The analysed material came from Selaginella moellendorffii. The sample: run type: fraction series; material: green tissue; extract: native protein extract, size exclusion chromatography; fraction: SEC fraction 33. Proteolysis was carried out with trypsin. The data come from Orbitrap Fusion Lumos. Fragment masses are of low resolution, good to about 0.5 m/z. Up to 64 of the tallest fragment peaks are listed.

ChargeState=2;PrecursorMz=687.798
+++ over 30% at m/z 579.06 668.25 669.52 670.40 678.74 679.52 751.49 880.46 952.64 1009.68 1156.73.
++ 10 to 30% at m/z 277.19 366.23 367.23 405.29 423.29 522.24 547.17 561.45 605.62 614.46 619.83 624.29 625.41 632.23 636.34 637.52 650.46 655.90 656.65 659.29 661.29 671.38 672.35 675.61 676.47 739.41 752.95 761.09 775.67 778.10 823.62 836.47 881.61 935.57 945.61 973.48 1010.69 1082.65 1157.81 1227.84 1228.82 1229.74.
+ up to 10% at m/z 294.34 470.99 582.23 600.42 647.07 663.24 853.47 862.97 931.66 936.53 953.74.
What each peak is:
y2 +M[Oxidation]K: 294.34
y3 +E: 423.29
y4 +V: 522.24
y5 +N: 636.34
y6 +D: 751.49
y7 +E: 880.46
y8 +E: 1009.68
y9 +F: 1156.73
y9++: 579.06
y10 +A: 1227.84
y10++: 614.46
b3 +FAF: 366.23
b5 +EE: 624.29
b6 +D: 739.41
b7 +N: 853.47
b8 +V: 952.64
y2-NH3: 277.19
y3-H2O: 405.29
b7-NH3: 836.47
b8-NH3: 935.57
parent-H2O++: 678.74
y7 iso1: 881.61
b8-NH3 iso1: 936.53
b8 iso1: 953.74
y8 iso1: 1010.69
y9 iso1: 1157.81
y10 iso1: 1228.82
Likeliest peptide: FAFEEDNVEM[Oxidation]K
Probability: 99%
Lower-ranked matches: -
Elemental formula: C60H87N13O22S; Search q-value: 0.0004; Order not shown by the fragments: M10-K11